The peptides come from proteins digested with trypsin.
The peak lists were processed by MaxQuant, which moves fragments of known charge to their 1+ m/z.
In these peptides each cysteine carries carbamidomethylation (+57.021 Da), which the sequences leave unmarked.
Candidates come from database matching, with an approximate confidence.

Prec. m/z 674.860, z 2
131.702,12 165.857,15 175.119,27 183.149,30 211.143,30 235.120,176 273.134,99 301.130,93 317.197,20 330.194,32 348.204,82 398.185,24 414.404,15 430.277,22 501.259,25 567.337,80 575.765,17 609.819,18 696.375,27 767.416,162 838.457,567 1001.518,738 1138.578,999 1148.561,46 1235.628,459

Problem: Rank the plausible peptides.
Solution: IPHYAAEHIAAR
P(correct): 99%
Next best: none in contention

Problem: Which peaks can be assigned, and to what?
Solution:
y1: 175.119
a2: 183.149
b2: 211.143
PH internal: 235.120
HY-CO internal: 273.134
HY internal: 301.130
y3: 317.197
b3-H2O: 330.194
b3: 348.204
PHY internal: 398.185
y4: 430.277
y9^2: 501.259
y5: 567.337
y6: 696.375
y7: 767.416
y8: 838.457
y9: 1001.518
y10: 1138.578
y11: 1235.628

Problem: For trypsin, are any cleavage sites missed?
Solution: Missed sites: 0.

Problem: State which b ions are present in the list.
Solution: b2 and b3.

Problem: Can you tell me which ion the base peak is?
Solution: m/z 1138.578 is identified as y10, representing the last 10 residues (HYAAEHIAAR), charge 1+.

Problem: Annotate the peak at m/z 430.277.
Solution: The signal at m/z 430.277 corresponds to y4, namely the last 4 residues (IAAR), charge 1+.